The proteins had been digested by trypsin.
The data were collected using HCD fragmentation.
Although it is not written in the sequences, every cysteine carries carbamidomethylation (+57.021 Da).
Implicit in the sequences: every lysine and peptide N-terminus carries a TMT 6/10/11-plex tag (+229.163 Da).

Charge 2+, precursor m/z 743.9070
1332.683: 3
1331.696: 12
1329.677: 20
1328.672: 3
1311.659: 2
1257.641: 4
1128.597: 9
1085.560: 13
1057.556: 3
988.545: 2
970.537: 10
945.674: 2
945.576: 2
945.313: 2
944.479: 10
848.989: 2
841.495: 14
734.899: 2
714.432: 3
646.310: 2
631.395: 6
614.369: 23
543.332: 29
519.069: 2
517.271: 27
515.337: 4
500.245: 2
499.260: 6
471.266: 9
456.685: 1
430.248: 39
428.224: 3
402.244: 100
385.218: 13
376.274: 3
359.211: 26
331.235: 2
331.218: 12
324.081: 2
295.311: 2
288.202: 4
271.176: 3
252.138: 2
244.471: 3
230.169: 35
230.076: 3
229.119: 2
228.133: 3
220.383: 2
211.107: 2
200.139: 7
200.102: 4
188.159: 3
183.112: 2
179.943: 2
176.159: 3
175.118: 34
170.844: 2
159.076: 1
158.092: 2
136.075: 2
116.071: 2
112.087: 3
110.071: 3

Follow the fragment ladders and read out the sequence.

The precursor m/z of 743.9070 at charge 2+ translates to a neutral mass of 1485.799 Da.

From a start of water plus a proton (19.018), the y ions read from the C-terminal end:
y1 175.118: +156.100 = R
y2 288.202: +113.084 = L/I
y3 402.244: +114.042 = N
y4 517.271: +115.027 = D
y5 646.310: +129.039 = E
y? 944.479: +298.169 = residues not identified by this step
y? 1057.556: +113.077 = L/I
y? 1128.597: +71.041 = A
What is left from the last y ion to MH+: 358.21 = E with the terminal +229.16

Beginning at a proton (1.007), read the b ions from the N-terminus:
b1 359.211: +358.204 = E with the terminal +229.16
b2 430.248: +71.037 = A
b3 543.332: +113.084 = L/I
b4 614.369: +71.037 = A
b6 841.495: +227.126 = a gap that could be A + R, or L/I + N, or Q + V
b7 970.537: +129.042 = E
b8 1085.560: +115.023 = D
Interval from the last b ion to the full peptide (MH+ less H2O): 383.24 = residues not identified by this step

That gives EALA(227.126 Da)EDNLR; these steps do not settle the rest. L stands for leucine or isoleucine, which have the same mass.

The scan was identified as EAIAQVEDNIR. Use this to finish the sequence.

QV weighs 227.127, for the gap of 227.126.
Its calculated mass is 1485.799 Da, and the precursor gives 1485.799.

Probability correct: 99%
Identified fragments: 402.244 is y3, 430.248 is b2, 230.169 is cleaved tag, 175.118 is y1, 543.332 is b3, 517.271 is y4, 359.211 is b1, 614.369 is b4, 841.495 is b6, 385.218 is y3-NH3, 1085.560 is b8, 331.218 is a1, 970.537 is b7, 944.479 is y8, 1128.597 is y10, 200.139 is int QV-CO, 499.260 is y4-H2O, 288.202 is y2, 515.337 is a3, 200.102 is int AQ, 271.176 is y2-NH3, 112.087 is Imm-R-NH3, 1057.556 is y9, 228.133 is int QV, 230.076 is int DN, 734.899 is precursor-H2O 2+, 500.245 is y4-NH3, 646.310 is y5, 229.119 is int VE, 211.107 is int VE-H2O, 158.092 is y1-NH3